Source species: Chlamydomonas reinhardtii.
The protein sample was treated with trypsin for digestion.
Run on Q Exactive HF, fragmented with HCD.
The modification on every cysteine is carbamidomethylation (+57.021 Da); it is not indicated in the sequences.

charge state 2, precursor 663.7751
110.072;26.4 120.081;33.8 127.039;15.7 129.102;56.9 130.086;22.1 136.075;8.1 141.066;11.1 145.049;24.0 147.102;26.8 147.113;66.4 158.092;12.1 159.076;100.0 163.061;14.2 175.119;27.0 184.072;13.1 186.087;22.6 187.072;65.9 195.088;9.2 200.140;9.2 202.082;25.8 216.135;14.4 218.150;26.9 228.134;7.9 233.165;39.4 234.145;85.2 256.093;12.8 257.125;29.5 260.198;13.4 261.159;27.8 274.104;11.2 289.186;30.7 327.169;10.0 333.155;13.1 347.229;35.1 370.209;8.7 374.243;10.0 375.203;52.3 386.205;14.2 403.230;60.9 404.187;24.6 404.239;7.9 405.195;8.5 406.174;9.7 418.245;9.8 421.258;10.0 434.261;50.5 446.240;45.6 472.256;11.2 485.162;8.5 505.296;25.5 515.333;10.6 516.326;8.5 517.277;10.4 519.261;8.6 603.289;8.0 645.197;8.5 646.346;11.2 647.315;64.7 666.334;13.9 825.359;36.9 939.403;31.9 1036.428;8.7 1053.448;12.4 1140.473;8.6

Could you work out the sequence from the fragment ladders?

Charge 2+ and m/z 663.7751 put the neutral mass of the precursor at 1325.536 Da.

With water plus a proton (19.018) as the starting point, the y ladder from the C-terminus reads:
y1 147.113: +128.095 = K
y2 234.145: +87.032 = S
y3 347.229: +113.084 = L/I
y4 434.261: +87.032 = S
y5 505.296: +71.035 = A
y7 825.359: +320.063 = tentatively C(+57.02) + C(+57.02)
y8 939.403: +114.044 = N
y9 1053.448: +114.045 = N
y10 1140.473: +87.025 = S
Gap between the last y ion and the whole peptide (MH+): 186.07 = perhaps W, or A + D, or E + G (order unknown)

The b ladder begins at 1.007 (a proton) and is read from the N-terminus:
b ion 187.072: +186.065 = perhaps W, or A + D, or E + G (order unknown)
b ion 274.104: +87.032 = S

Together the steps give [186.065 Da]SNN[320.063 Da]ASLSK, with each open stretch written as its mass. I and L are not distinguished.

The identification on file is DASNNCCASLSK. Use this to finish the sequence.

186.065 Da is DA, whose residues add up to 186.064.
320.063 Da is C(+57.02)C(+57.02), whose residues add up to 320.061.
Calculated mass 1325.534 Da; observed 1325.536 Da.

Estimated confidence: 99%
Marked peaks: 129.102 y1-H2O, 130.086 y1-NH3, 147.113 y1, 159.076 a2, 184.072 int. SN-H2O, 187.072 b2, 202.082 int. SN, 216.135 y2-H2O, 234.145 y2, 256.093 b3-H2O, 274.104 b3, 347.229 y3, 434.261 y4, 485.162 b5-NH3, 505.296 y5, 645.197 b6-NH3, 647.315 y6-H2O, 825.359 y7, 939.403 y8, 1036.428 y9-NH3, 1053.448 y9, 1140.473 y10